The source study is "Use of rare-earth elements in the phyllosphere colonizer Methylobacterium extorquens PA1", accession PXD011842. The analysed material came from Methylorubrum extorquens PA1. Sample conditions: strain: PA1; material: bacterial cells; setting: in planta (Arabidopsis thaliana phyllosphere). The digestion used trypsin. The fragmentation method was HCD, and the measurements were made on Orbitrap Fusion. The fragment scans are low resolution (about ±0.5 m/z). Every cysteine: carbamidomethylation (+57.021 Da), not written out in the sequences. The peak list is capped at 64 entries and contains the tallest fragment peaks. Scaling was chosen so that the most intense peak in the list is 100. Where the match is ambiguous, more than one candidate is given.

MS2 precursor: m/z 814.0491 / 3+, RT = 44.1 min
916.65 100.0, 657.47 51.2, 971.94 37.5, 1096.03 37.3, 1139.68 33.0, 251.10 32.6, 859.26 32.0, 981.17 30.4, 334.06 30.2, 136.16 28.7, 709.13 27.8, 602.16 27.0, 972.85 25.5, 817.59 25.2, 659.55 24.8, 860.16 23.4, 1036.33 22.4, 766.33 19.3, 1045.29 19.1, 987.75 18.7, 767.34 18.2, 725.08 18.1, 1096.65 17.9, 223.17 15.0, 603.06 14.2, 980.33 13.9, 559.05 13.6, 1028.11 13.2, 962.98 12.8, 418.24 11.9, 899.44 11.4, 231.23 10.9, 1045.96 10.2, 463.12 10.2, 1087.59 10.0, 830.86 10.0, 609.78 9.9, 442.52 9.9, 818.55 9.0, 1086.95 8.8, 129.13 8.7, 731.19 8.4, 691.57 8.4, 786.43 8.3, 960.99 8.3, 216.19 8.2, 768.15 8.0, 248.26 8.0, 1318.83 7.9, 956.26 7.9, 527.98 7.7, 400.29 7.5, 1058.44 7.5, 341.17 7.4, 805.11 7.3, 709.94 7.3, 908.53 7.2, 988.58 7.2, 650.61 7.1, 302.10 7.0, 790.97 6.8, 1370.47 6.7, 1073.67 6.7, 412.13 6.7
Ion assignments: y18++ = 916.65, y7 = 657.47, b2 = 251.10, y17++ = 859.26, immonium Y = 136.16, y14++ = 709.13, y12++ = 602.16, y8 = 817.59, y13++ = 659.55, y20-H2O++ = 1036.33, y15++ = 766.33, y20++ = 1045.29, y10 = 987.75, a2 = 223.17, y4 = 418.24, y2-NH3 = 231.23, y16++ = 830.86, y8 isotope = 818.55, y1-H2O = 129.13, y2 = 248.26, y4-H2O = 400.29, y10 isotope = 988.58, y13-H2O++ = 650.61
Top hit: YSTEQNGEDVN[+0.9840]SKGICPAALGTK
Conf.: 0.85
Chemical formula: C101H162N28O40S | Bond coverage: 14 of 22 | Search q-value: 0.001 | Precursor neutral mass: 2439.125 Da